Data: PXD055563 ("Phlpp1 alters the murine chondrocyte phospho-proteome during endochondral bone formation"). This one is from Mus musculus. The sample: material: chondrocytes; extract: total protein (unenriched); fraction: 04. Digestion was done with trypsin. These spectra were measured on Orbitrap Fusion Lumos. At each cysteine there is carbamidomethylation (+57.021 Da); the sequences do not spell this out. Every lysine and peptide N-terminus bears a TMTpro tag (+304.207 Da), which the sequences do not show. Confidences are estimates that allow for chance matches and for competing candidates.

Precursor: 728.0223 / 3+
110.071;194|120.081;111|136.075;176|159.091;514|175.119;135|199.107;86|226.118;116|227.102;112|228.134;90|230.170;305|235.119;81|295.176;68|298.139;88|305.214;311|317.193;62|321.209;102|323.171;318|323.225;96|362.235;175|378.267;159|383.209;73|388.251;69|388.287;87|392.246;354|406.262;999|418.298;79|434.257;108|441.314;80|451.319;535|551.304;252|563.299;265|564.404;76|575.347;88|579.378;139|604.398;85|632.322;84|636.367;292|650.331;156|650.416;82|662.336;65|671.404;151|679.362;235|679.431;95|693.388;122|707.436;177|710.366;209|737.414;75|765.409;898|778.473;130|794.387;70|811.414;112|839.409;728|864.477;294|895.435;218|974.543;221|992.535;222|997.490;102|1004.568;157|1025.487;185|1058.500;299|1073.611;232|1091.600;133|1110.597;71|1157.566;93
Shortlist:
* EEFEWVYTDQPHAAR (near certain)
Molecular formula: C93[13C]7H141N23[15N]2O30; Precursor error: -0.0 ppm; Backbone bonds with an ion: 12 of 14; Organism: Mus musculus; Neutral mass: 2181.045 Da
Explained peaks: [(175.119, "y(1)"), (317.193, "y(3)"), (551.304, "y(5)"), (679.362, "y(6)"), (794.387, "y(7)"), (895.435, "y(8)"), (1058.500, "y(9)"), (1157.566, "y(10)"), (434.257, "b(1)"), (563.299, "b(2)"), (710.366, "b(3)"), (839.409, "b(4)"), (1025.487, "b(5)"), (662.336, "y(6)-NH3"), (406.262, "a(1)"), (811.414, "a(4)"), (997.490, "a(5)"), (110.071, "Imm-H"), (120.081, "Imm-F"), (136.075, "Imm-Y"), (159.091, "Imm-W"), (305.214, "tag ion")]
Another precursor seems to contribute: SPFEVQVSPEAGAQK [z=3] - y(1) 451.319, y(2) 579.378, b(3) 636.367, y(3) 650.416, y(4) 707.436, b(4) 765.409, y(5) 778.473, b(5) 864.477, b(6) 992.535, y(7) 1004.568, b(7) 1091.600